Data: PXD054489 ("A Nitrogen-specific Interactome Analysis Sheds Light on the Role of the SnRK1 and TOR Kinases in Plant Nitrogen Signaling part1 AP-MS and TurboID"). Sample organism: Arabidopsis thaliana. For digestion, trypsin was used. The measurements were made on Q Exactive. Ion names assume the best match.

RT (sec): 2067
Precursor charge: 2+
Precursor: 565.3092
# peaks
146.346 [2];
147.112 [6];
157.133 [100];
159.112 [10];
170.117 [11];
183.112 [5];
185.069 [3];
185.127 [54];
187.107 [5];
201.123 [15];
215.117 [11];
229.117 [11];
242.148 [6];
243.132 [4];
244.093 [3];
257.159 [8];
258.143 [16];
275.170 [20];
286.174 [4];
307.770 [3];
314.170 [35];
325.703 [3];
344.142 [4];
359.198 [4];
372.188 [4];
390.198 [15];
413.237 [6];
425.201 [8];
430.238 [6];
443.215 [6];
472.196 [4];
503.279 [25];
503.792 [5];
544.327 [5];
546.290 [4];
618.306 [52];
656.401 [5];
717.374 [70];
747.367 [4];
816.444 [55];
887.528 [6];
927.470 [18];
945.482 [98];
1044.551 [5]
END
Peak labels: 147.112 (y1+), 275.170 (y2+), 390.198 (y3+), 503.279 (y4+), 618.306 (y5+), 717.374 (y6+), 816.444 (y7+), 945.482 (y8+), 185.127 (b2+), 314.170 (b3+), 413.237 (b4+), 257.159 (y2-H2O+), 258.143 (y2-NH3+), 372.188 (y3-H2O+), 927.470 (y8-H2O+), 157.133 (a2+), 286.174 (a3+), 201.123 (internal EV-CO), 229.117 (internal EV), 243.132 (internal IE), 244.093 (internal DQ), 344.142 (internal DLD), 443.215 (internal EVVD)
Candidate sequences:
1. AIEVVDLDQK	almost certain
Modified residues: none; Calculated monoisotopic mass: 1128.6027 Da; Bond coverage: 8 of 9; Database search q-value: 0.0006